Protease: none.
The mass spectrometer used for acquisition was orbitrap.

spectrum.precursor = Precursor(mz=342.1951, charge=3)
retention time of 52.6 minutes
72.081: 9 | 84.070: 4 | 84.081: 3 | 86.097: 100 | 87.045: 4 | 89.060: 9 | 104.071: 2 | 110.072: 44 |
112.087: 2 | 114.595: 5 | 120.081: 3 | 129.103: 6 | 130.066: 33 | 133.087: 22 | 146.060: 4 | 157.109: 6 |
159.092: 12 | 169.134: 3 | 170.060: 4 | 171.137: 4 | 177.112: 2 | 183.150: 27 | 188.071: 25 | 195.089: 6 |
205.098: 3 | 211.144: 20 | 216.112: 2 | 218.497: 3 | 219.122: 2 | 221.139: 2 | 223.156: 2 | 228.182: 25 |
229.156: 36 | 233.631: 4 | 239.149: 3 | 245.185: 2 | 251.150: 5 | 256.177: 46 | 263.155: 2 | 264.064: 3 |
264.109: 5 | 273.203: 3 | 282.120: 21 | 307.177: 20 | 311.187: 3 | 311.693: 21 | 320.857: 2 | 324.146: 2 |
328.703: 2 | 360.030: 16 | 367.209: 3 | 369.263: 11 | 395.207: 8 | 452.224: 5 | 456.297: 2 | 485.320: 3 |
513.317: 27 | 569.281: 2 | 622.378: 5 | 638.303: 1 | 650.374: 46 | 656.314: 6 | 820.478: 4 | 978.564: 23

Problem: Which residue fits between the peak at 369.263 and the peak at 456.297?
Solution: Delta = 87.034; match: serine (S) (residue mass 87.032).

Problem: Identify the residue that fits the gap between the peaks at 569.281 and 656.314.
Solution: The difference is 87.033, which corresponds to serine (S), residue mass 87.032.

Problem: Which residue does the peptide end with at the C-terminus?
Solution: Tryptophan [W].

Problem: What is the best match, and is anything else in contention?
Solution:
* RVISGHLGW (99%)

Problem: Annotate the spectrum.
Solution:
- 72.08: imm V
- 86.10: imm L/I
- 110.07: imm H
- 112.09: imm R-NH3
- 159.09: imm W
- 195.09: int. GH
- 205.10: y1
- 223.16: int. HL-CO
- 228.18: a2
- 239.15: b2-NH3
- 251.15: int. HL
- 256.18: b2
- 264.11: int. SGH-H2O
- 282.12: int. SGH
- 369.26: b3
- 395.21: int. ISGH
- 456.30: b4
- 485.32: a5
- 513.32: b5
- 569.28: y5
- 622.38: a6
- 638.30: y6-H2O
- 650.37: b6
- 656.31: y6
- 820.48: b8